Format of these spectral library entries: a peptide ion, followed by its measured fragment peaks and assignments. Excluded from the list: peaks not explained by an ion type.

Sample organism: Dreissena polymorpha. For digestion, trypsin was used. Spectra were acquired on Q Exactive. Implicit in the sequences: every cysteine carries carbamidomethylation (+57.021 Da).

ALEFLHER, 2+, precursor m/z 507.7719
84.045 6 immonium E-H2O
86.097 82 immonium L/I
102.055 9 immonium E
110.071 20 immonium H
120.081 12 immonium F
157.133 100 a2
175.119 26 y1
185.128 37 b2
215.139 8 internal LE-CO
243.134 3 internal LE
251.151 3 internal LH
277.655 6 y4(2+)
304.161 9 y2
314.169 11 b3
351.190 6 y5(2+)
406.706 15 y6-H2O(2+)
424.195 3 y3-NH3
441.220 25 y3
554.304 22 y4
701.373 38 y5
812.399 9 y6-H2O
830.414 41 y6
Confidence: 99%

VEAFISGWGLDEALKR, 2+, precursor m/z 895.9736
159.092 6 immonium W
175.119 31 y1
191.117 7 internal AF-CO
201.124 23 a2
219.113 11 internal AF
229.118 46 b2
300.155 62 b3
348.154 13 internal EAF
419.230 21 a4
447.224 15 b4
487.337 8 y4
616.372 18 y5
731.402 8 y6
844.483 6 y7
901.510 51 y8
1087.593 27 y9
1144.611 45 y10
1231.643 100 y11
1344.724 31 y12
1491.803 7 y13
Confidence: 99%

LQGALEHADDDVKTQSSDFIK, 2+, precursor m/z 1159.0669
242.149 38 b2
299.172 35 b3
370.207 54 b4
407.263 51 y3
609.329 30 y5
612.332 20 b6
696.353 35 y6
721.397 34 a7
749.398 82 b7
820.428 41 b8
824.398 18 y7
907.440 34 y8-H2O
925.460 82 y8
935.458 41 b9
1029.474 18 b19(2+)
1038.494 91 y19(2+)
1050.488 62 b10
1053.550 55 y9
1086.006 34 b20(2+)
1150.059 64 prec-H2O(2+)
1152.617 85 y10
1165.516 100 b11
1264.587 97 b12
1267.651 47 y11
1382.689 48 y12
1392.674 46 b13
1497.725 64 y13
1568.752 96 y14
1705.792 84 y15
1834.832 21 y16
1910.873 18 b18
Confidence: 99%

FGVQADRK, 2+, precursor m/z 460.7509
72.081 77 immonium V
84.045 9 immonium Q-NH3
84.081 32 immonium K-NH3
101.071 13 immonium Q
120.081 100 immonium F
129.102 60 y1-H2O
130.086 8 y1-NH3
147.112 11 y1
157.097 5 internal GV
177.103 12 a2
205.097 35 b2
228.134 5 internal VQ
300.167 9 y5-H2O(2+)
300.658 12 y5-NH3(2+)
303.213 21 y2
304.165 6 b3
309.172 6 y5(2+)
358.705 6 y6(2+)
387.217 13 y7(2+)
418.243 6 y3
489.274 33 y4
599.325 7 y5-H2O
600.312 10 y5-NH3
617.336 56 y5
716.408 10 y6
773.427 24 y7
Confidence: 99%